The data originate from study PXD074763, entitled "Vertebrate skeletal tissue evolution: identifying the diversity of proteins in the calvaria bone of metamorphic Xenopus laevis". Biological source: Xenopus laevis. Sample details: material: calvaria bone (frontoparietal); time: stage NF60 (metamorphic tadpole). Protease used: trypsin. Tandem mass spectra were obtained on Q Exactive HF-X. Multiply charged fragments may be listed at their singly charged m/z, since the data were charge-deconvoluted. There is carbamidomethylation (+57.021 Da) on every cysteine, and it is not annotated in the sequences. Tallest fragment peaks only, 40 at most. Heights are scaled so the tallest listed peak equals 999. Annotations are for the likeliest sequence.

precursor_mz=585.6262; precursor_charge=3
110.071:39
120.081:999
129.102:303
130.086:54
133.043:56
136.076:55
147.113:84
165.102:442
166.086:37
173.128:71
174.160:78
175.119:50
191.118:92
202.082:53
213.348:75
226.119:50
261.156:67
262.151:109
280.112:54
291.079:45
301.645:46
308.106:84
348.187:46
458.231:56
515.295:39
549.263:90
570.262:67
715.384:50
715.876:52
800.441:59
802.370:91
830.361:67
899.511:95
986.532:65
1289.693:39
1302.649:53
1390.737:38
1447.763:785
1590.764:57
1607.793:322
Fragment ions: 147.113 -> y1+ +K; 261.156 -> y2+ +N; 348.187 -> y3+ +S; 549.263 -> y5+ +SN; 986.532 -> y10+; 1289.693 -> y12+ +FR; 1390.737 -> y13+ +T; 1447.763 -> y14+ +G; 1607.793 -> y15+ +C; 308.106 -> b2+ +FC; 129.102 -> y1-H2O+; 130.086 -> y1-NH3+; 166.086 -> y3-NH3++; 715.384 -> y14-H2O++; 715.876 -> y14-NH3++; 280.112 -> a2+; 202.082 -> int SN; 226.119 -> int PGA; 120.081 -> imm. F; 133.043 -> imm. C(cam)
First choice: FCGTFRPGALVSNSNK [high]
Mods: only the fixed ones | Matched intensity: 66% | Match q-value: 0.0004 | Order not shown by the fragments: F5-R6, P7-V11, S12-N13